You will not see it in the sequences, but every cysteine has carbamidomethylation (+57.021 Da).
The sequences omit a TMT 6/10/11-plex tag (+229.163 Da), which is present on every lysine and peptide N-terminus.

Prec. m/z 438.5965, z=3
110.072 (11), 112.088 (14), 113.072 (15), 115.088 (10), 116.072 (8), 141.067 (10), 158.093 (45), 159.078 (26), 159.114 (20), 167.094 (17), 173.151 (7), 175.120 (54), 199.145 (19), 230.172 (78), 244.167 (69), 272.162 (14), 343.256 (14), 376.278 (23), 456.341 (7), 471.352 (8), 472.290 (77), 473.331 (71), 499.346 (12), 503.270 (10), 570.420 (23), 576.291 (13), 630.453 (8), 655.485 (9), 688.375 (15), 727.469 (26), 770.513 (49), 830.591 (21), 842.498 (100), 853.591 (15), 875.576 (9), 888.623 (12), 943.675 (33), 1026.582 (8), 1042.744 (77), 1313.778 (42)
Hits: {"ILRDDPSLR": "confident"}
Chemical formula: C54[13C]4H101N16[15N]O17
Mass error: +0.8 ppm
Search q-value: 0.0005
Protein: NADH-quinone oxidoreductase subunit C (nuoC, Q0KCS8)
Residues: 44-52
Organism: Cupriavidus necator
Measured neutral mass: 1312.768 Da
Stretches of unproven order: R3-D4, P6-S7
Fragment assignments:
842.498	b5
230.172	tag ion
472.290	y4
175.120	y1
158.093	y1-17
1313.778	precursor
727.469	b4
343.256	b1
112.088	immonium R-17
1026.582	b7
456.341	b2

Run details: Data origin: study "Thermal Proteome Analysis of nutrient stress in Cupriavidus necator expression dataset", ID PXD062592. The sample under study is from Cupriavidus necator H16. The sample: strain: H16; material: cells. Protein cleavage by trypsin. Recorded on Q Exactive. Peaks come from MaxQuant's processed lists, in which most multiply charged fragments are given as 1+.